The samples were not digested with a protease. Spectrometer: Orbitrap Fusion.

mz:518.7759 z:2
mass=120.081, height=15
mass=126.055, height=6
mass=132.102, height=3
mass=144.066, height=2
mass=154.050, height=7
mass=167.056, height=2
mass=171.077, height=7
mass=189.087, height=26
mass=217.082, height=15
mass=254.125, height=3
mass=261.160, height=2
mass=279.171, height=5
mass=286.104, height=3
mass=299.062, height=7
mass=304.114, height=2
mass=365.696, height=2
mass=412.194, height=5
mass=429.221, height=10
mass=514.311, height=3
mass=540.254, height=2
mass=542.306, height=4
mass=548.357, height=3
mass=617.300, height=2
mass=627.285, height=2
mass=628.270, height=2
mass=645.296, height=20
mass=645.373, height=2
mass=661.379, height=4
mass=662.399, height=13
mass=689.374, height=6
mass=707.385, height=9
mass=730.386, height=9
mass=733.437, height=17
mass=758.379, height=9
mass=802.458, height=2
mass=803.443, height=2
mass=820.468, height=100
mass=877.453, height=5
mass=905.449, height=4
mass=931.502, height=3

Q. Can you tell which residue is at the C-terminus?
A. That is leucine or isoleucine (L/I).

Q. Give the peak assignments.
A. 132.10 (y(1) +L); 279.17 (y(2) +F); 548.36 (y(4) +RI); 662.40 (y(5) +N); 733.44 (y(6) +A); 820.47 (y(7) +S); 217.08 (b(2) +SE); 304.11 (b(3) +S); 645.30 (b(6) +ANR); 758.38 (b(7) +I); 905.45 (b(8) +F); 261.16 (y(2)-H2O); 645.37 (y(5)-NH3); 802.46 (y(7)-H2O); 803.44 (y(7)-NH3); 931.50 (y(8)-H2O); 286.10 (b(3)-H2O); 627.29 (b(6)-H2O); 628.27 (b(6)-NH3); 189.09 (a(2)); 617.30 (a(6)); 730.39 (a(7)); 877.45 (a(8)); 429.22 (int. SANR); 120.08 (imm F)

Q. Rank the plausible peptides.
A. SESANRIFL
Assignment confidence: 99%

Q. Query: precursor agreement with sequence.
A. The computed m/z is 518.7747; the error is therefore +2.3 ppm.

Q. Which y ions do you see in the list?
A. y1, y2, y4, y5, y6 and y7.

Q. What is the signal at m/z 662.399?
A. The identity of the m/z 662.399 peak is y(5): the last 5 residues (NRIFL), charge 1+.